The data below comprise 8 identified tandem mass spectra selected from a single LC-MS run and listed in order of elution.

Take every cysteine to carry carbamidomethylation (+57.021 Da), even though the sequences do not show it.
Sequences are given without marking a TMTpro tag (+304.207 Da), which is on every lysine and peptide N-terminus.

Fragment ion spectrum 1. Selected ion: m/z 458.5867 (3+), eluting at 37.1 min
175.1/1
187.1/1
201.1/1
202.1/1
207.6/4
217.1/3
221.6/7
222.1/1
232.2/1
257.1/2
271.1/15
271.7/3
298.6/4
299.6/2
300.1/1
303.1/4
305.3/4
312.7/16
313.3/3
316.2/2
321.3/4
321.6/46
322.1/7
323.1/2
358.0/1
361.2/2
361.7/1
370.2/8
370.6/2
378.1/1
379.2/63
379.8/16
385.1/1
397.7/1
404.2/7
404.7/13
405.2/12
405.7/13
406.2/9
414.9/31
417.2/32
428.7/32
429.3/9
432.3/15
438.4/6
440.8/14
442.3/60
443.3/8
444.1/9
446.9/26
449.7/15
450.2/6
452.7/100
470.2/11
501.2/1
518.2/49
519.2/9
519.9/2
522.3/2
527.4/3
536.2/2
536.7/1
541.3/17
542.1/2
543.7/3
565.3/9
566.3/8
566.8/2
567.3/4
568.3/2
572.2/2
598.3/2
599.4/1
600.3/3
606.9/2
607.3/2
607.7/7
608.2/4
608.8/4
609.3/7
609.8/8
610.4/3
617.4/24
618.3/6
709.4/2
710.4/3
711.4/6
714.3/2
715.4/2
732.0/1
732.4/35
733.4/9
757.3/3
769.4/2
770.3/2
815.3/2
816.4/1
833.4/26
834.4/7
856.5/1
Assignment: HVTDVTNAGR
How sure: 99%
Theoretical neutral mass: 1372.7384 Da
Intensity explained: 59%
Residues whose order the peaks leave open: A8-R10
Assignments: b_1++ at 221.6 | b_2++ at 271.1 | y_3 at 303.1 | b_3++ at 321.6 | b_4++ at 379.2 | y_4 at 417.2 | b_5++ at 428.7 | b_1 at 442.3 | b_1 isotope at 443.3 | prec-H2O+++ at 452.7 | b_6-H2O++ at 470.2 | y_5 at 518.2 | y_5 isotope at 519.2 | b_7++ at 536.2 | b_2 at 541.3 | y_6 at 617.4 | y_6 isotope at 618.3 | y_7 at 732.4 | y_7 isotope at 733.4 | y_8 at 833.4 | y_8 isotope at 834.4

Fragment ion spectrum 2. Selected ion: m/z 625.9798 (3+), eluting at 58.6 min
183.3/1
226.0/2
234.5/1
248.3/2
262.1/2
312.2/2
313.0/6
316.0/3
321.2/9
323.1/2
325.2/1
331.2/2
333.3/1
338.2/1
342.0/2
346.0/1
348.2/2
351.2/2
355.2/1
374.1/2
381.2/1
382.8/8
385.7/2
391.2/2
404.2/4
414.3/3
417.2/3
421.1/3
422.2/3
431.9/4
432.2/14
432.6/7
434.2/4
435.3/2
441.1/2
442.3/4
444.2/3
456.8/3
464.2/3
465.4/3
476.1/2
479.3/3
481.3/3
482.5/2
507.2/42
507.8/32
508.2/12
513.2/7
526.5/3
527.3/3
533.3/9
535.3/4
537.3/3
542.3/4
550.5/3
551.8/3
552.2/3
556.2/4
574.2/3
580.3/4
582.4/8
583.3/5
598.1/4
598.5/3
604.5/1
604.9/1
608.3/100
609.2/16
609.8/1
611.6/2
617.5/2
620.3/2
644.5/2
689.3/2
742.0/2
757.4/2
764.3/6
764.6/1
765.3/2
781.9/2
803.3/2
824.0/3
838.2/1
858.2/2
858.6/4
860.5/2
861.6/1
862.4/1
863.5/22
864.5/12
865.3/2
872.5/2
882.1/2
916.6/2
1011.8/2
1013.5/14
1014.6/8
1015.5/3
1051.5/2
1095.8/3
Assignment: SADADVPLDDPDVSR
How sure: 90%
Theoretical neutral mass: 1874.9182 Da
Intensity explained: 23%
Residues whose order the peaks leave open: S1-D5, D9-V13, S14-R15
Assignments: y_2 at 262.1 | b_6++ at 432.2 | y_9++ at 507.2 | b_5 at 764.3 | y_7 at 803.3 | b_6 at 863.5 | b_6 isotope at 864.5 | y_8 at 916.6 | y_9 at 1013.5 | y_9 isotope at 1014.6

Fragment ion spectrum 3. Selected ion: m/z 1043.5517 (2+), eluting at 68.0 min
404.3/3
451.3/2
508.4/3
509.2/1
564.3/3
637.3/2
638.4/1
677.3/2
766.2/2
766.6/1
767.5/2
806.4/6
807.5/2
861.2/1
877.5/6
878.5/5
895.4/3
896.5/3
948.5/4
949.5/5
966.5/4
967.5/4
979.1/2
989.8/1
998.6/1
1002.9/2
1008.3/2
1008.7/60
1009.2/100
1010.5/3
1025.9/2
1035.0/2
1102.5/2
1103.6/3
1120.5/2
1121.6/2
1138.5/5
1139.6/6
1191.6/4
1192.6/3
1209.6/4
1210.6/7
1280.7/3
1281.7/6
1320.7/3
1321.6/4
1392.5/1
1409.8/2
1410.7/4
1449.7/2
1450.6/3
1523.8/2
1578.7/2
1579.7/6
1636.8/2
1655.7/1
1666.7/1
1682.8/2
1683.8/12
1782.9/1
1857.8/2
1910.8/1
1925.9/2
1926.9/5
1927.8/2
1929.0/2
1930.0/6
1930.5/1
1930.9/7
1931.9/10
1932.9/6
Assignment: VCLEAATAAEEEGK
How sure: 99%
Theoretical neutral mass: 2085.0909 Da
Intensity explained: 16%
Residues whose order the peaks leave open: L3-E4, T7-A8
Assignments: b_1 at 404.3 | y_1 at 451.3 | y_2 at 508.4 | y_2 isotope at 509.2 | b_2 at 564.3 | y_3 at 637.3 | b_4 at 806.4 | b_4 isotope at 807.5 | y_5 at 895.4 | y_6-NH3 at 949.5 | y_6 at 966.5 | b_8-H2O at 1102.5 | b_8-NH3 at 1103.6 | y_8-NH3 at 1121.6 | y_8 at 1138.5 | y_9 at 1209.6 | y_10 at 1280.7 | b_10 at 1320.7 | b_11 at 1449.7 | b_12 at 1578.7 | y_13 at 1682.8

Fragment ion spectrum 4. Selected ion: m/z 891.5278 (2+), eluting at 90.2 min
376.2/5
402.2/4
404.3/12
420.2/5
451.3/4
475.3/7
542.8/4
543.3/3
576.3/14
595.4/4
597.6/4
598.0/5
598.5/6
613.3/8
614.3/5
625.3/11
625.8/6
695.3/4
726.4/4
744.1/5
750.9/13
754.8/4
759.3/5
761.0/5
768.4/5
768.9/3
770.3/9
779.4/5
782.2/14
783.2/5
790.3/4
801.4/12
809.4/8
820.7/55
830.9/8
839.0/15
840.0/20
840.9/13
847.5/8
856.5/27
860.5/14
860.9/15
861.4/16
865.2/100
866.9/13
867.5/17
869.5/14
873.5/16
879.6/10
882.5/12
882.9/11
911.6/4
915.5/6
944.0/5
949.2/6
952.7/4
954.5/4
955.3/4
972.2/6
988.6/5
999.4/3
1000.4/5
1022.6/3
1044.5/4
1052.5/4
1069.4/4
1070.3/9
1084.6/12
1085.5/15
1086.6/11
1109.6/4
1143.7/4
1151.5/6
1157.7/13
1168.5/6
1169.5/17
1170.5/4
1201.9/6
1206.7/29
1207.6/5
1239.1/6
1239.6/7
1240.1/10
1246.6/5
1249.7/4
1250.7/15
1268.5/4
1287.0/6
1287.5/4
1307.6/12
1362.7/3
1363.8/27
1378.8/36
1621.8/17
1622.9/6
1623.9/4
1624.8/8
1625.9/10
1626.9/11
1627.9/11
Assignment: VATPLELEHLLSR
How sure: 99%
Theoretical neutral mass: 1781.0372 Da
Intensity explained: 19%
Residues whose order the peaks leave open: L5-E6, L7-E8, H9-R13
Assignments: a_1 at 376.2 | b_1 at 404.3 | b_2 at 475.3 | b_3 at 576.3 | y_5 at 625.3 | b_5-H2O at 768.4 | y_7 at 867.5 | prec-H2O++ at 882.5 | b_6 at 915.5 | y_9 at 1109.6 | b_8 at 1157.7 | y_10 at 1206.7 | y_10 isotope at 1207.6 | y_11 at 1307.6 | y_12 at 1378.8

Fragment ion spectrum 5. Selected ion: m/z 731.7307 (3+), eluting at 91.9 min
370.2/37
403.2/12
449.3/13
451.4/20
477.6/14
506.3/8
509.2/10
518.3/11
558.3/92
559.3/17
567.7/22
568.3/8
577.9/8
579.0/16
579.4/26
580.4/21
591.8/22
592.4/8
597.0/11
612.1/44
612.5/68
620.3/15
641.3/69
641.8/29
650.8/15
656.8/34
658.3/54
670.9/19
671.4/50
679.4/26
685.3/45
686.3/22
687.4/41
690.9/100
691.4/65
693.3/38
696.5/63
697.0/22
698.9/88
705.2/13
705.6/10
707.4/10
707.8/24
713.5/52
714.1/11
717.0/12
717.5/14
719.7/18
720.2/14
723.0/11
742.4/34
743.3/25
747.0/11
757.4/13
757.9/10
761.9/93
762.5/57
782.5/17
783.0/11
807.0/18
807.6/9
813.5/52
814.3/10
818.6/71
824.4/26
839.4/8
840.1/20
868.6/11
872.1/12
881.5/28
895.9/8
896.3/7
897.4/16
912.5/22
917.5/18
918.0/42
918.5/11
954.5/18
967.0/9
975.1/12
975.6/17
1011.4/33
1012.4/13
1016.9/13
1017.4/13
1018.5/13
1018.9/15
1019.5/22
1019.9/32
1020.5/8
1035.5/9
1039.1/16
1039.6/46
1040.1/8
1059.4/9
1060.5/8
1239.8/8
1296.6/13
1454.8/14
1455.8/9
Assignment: RYDTFFFVAALPTGQR
How sure: 99%
Theoretical neutral mass: 2192.1703 Da
Intensity explained: 28%
Residues whose order the peaks leave open: R1-D3, T4-F7, P12-T13, G14-R16
Assignments: b_3++ at 370.2 | y_5 at 558.3 | y_5 isotope at 559.3 | b_7++ at 641.3 | y_6 at 671.4 | b_8++ at 690.9 | y_7 at 742.4 | b_10++ at 761.9 | y_8 at 813.5 | y_8 isotope at 814.3 | b_11++ at 818.6 | y_9 at 912.5 | b_13++ at 917.5 | y_13 at 1454.8 | y_13 isotope at 1455.8

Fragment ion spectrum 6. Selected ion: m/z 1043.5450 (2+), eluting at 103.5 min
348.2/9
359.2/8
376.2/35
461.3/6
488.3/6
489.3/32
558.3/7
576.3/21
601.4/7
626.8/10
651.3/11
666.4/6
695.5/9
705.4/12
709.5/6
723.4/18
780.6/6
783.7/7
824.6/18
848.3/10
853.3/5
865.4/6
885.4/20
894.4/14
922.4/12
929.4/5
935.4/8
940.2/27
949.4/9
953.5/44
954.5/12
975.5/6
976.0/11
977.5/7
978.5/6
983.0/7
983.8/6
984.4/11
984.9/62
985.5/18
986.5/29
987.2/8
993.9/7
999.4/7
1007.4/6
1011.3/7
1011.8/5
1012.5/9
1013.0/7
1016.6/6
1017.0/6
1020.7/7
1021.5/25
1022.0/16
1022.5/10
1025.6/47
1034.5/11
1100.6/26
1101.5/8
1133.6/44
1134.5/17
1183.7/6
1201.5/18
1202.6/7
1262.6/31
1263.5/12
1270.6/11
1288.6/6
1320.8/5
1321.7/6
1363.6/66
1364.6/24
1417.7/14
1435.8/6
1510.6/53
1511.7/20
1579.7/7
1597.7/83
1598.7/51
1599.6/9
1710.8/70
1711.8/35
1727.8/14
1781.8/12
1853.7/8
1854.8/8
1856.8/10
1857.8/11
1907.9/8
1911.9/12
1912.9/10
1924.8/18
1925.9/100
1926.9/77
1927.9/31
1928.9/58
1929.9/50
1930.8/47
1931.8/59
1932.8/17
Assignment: ALSFTEFTSFYELAR
How sure: 99%
Theoretical neutral mass: 2085.0743 Da
Intensity explained: 47%
Residues whose order the peaks leave open: L13-A14
Assignments: a_1 at 348.2 | y_3 at 359.2 | b_1 at 376.2 | a_2 at 461.3 | y_4 at 488.3 | b_2 at 489.3 | b_3-H2O at 558.3 | b_3 at 576.3 | y_5 at 651.3 | b_4-H2O at 705.4 | b_4 at 723.4 | b_5 at 824.6 | y_7 at 885.4 | b_6-H2O at 935.4 | b_6 at 953.5 | b_6 isotope at 954.5 | y_8 at 986.5 | prec-H2O++ at 1034.5 | b_7 at 1100.6 | b_7 isotope at 1101.5 | y_9 at 1133.6 | y_9 isotope at 1134.5 | b_8-H2O at 1183.7 | b_8 at 1201.5 | b_8 isotope at 1202.6 | y_10 at 1262.6 | y_10 isotope at 1263.5 | b_9-H2O at 1270.6 | b_9 at 1288.6 | y_11 at 1363.6 | y_11 isotope at 1364.6 | b_10-H2O at 1417.7 | b_10 at 1435.8 | y_12 at 1510.6 | y_12 isotope at 1511.7 | y_13-H2O at 1579.7 | y_13 at 1597.7 | y_14 at 1710.8 | y_14 isotope at 1711.8 | b_12 at 1727.8 | b_14 at 1911.9 | b_14 isotope at 1912.9

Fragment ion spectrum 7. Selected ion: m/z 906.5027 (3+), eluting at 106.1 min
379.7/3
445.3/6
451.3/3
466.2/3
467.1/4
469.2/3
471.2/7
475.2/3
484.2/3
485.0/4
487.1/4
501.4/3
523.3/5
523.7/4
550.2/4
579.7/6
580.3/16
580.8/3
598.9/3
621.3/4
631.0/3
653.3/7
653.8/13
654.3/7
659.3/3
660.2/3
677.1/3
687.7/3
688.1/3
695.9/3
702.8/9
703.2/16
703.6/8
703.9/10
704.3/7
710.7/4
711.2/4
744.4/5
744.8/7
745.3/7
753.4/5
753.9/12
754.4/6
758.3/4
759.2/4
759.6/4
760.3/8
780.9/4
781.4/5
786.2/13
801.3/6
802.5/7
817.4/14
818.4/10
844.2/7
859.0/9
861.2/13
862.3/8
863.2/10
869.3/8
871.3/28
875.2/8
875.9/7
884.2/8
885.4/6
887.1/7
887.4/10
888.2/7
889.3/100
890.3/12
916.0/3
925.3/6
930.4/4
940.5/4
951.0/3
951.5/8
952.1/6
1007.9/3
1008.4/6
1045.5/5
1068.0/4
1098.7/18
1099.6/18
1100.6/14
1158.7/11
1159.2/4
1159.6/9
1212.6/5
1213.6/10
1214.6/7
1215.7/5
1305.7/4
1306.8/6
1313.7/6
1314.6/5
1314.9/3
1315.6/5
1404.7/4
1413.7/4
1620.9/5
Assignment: IQLVGDDIFVTNPAIITEAIDR
How sure: 90%
Theoretical neutral mass: 2716.4972 Da
Intensity explained: 14%
Residues whose order the peaks leave open: I1-L3, A14-I15, I16-R22
Assignments: b_3 at 659.3 | b_11++ at 753.9 | b_4 at 758.3 | y_7 at 817.4 | b_13++ at 859.0 | y_17++ at 952.1 | b_7 at 1045.5 | y_10 at 1098.7 | b_8 at 1158.7 | y_11 at 1212.6 | b_9 at 1305.7 | y_12 at 1313.7 | y_12 isotope at 1314.6 | b_10 at 1404.7

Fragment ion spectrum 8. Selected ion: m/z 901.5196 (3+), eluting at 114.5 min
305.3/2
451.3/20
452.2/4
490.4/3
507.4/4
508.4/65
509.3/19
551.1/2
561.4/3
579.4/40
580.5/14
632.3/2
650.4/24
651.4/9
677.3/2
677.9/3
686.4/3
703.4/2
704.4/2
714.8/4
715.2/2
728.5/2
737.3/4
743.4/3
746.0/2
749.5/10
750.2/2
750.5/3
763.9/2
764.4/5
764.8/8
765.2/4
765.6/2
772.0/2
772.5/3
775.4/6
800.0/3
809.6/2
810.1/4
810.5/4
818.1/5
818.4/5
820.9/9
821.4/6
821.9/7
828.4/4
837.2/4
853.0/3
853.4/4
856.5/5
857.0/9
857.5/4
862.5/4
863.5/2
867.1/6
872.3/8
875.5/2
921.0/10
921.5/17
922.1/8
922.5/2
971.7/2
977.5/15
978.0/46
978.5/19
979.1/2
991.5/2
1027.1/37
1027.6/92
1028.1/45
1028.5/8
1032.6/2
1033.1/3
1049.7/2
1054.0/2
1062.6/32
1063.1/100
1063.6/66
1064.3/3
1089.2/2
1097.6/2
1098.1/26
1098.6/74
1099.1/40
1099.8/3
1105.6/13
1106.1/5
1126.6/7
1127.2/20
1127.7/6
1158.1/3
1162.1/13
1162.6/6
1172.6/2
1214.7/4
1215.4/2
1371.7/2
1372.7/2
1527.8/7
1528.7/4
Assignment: SPDVPIEETVGVLAELVAAGK
How sure: 99%
Theoretical neutral mass: 2701.5399 Da
Intensity explained: 41%
Residues whose order the peaks leave open: S1-V4, P5-V10, G11-V12
Assignments: y_1 at 451.3 | y_1 isotope at 452.2 | y_2-H2O at 490.4 | y_2 at 508.4 | y_2 isotope at 509.3 | y_3-H2O at 561.4 | y_3 at 579.4 | y_3 isotope at 580.5 | y_4 at 650.4 | y_4 isotope at 651.4 | b_4 at 703.4 | y_5 at 749.5 | b_12++ at 764.4 | b_13++ at 820.9 | b_14++ at 857.0 | y_6 at 862.5 | y_6 isotope at 863.5 | b_15++ at 921.5 | b_16++ at 978.0 | b_17++ at 1027.1 | y_8 at 1062.6 | b_19++ at 1098.6 | b_20++ at 1126.6 | b_10 at 1371.7 | b_12 at 1527.8 | b_12 isotope at 1528.7

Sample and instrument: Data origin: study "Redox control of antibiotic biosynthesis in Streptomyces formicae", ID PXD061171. In terms of species, the sample is from Streptomyces formicae. The sample: material: whole-cell biomass; medium: SFM agar; time: 5 days growth. Proteins were proteolysed with trypsin. Data were collected with CID fragmentation on Orbitrap Eclipse. Low-resolution MS/MS; allow 0.5 m/z on fragment masses.